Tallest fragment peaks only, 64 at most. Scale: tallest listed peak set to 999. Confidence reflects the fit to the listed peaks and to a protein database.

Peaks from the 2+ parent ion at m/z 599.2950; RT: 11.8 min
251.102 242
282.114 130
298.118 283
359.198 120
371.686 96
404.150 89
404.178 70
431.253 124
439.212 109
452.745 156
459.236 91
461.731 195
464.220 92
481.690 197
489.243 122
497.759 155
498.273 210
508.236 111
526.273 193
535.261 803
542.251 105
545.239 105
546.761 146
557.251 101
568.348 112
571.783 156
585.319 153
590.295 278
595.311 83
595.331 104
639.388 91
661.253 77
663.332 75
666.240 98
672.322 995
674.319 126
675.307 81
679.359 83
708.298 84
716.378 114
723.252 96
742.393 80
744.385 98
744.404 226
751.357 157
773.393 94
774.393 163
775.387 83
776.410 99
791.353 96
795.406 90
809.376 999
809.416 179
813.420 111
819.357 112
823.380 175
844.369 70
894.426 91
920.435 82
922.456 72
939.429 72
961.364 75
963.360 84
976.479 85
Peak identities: 461.731 y8^2+; 464.220 y4; 526.273 b5; 535.261 y5; 590.295 precursor-H2O^2+; 663.332 b6; 672.322 y6; 791.353 y7-H2O; 809.376 y7; 922.456 y8; 976.479 y9-NH3
Best hit: GFAIHHAGMTR
Confidence: very high, 99%
Mods: none
Chemical formula: C52H80N18O13S
Mass error: -9.9 ppm
Share of listed intensity explained: 38%
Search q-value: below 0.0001
Taxon: Homo sapiens
Neutral mass: 1196.575 Da
Cleavage: one end was not made by the enzyme
Stretches of unproven order: G1-A3, G8-R11

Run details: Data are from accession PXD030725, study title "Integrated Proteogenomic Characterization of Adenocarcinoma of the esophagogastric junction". In terms of species, the sample is from Homo sapiens. Conditions of this sample: material: esophagogastric junction tissue. The protein sample was treated with trypsin for digestion. The mass spectrometer used for acquisition was autoflex.